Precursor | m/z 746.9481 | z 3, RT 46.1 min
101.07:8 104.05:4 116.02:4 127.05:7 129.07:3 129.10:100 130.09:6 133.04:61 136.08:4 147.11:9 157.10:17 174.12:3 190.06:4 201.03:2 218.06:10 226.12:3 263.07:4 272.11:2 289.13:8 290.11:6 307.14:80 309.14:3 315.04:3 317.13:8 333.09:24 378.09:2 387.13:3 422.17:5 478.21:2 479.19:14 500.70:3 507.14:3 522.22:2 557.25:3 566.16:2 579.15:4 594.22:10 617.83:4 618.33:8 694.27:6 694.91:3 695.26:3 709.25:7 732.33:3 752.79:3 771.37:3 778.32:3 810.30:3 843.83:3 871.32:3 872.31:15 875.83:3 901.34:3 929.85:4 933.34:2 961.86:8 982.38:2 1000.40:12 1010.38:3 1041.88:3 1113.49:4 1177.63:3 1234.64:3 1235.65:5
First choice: GVC[Carbamidomethyl]GDMDM[Oxidation]DEIKYDDGN[Deamidated]C[Carbamidomethyl]K, 0.95; else GVC[Carbamidomethyl]GDM[Oxidation]DMDEIKYDDGN[Deamidated]C[Carbamidomethyl]K, 0.05
Modified residues: carbamidomethylation on C3, oxidation on M8, deamidation on N17 and carbamidomethylation on C18
Molecular formula: C87H135N23O38S4
Calculated monoisotopic mass: 2237.8221 Da
Explained intensity: 83%
Neutral mass: 2237.822 Da
Labelled peaks for the first candidate:
| m/z | ion |
|---|---|
| 104.05 | M immonium |
| 129.10 | a(2) |
| 130.09 | y(1)-NH3 |
| 133.04 | C(cam) immonium |
| 136.08 | Y immonium |
| 147.11 | y(1) |
| 157.10 | b(2) |
| 190.06 | internal C[Carbamidomethyl]G-CO |
| 218.06 | internal C[Carbamidomethyl]G |
| 263.07 | internal DM[Oxidation] |
| 289.13 | a(3) |
| 290.11 | y(2)-NH3 |
| 307.14 | y(2) |
| 317.13 | b(3) |
| 333.09 | internal C[Carbamidomethyl]GD |
| 378.09 | internal DM[Oxidation]D |
| 422.17 | y(3) |
| 479.19 | y(4) |
| 500.70 | y(8)²⁺ |
| 507.14 | internal DM[Oxidation]DE |
| 522.22 | internal KYDD |
| 557.25 | y(9)²⁺ |
| 594.22 | y(5) |
| 694.91 | y(17)³⁺ |
| 709.25 | y(6) |
| 752.79 | y(12)²⁺ |
| 778.32 | y(13)-CH4SO²⁺ |
| 810.30 | y(13)²⁺ |
| 843.83 | y(14)-CH4SO²⁺ |
| 872.31 | y(7) |
| 875.83 | y(14)²⁺ |
| 929.85 | y(16)-CH4SO²⁺ |
| 933.34 | y(15)²⁺ |
| 961.86 | y(16)²⁺ |
| 982.38 | y(8)-H2O |
| 1000.40 | y(8) |
| 1041.88 | y(17)²⁺ |
| 1113.49 | y(9) |

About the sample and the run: The material is from Arabidopsis thaliana. Recorded for this sample: material: immunoprecipitated protein; extract: immunoprecipitation, tryptic digest. The protease here was trypsin. Acquired on Q Exactive HF with HCD.